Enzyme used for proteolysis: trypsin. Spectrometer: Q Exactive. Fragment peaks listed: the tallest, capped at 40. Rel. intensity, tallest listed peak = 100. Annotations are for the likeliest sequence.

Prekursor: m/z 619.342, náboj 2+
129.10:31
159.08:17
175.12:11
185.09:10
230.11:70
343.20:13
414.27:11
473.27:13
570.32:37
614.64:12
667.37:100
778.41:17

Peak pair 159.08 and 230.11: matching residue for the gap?
The interval measures 71.03 and matches alanine (A), residue mass 71.04.

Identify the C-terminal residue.
It is lysine (K).

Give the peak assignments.
y4 at 473.27; y5 at 570.32; y6 at 667.37; b2 at 159.08; b3 at 230.11; b4 at 343.20; y1-H2O at 129.10; y7-H2O at 778.41

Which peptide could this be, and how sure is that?
TGALVEPPPQTK (prob. 0.99)

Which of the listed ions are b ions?
b2, b3 and b4.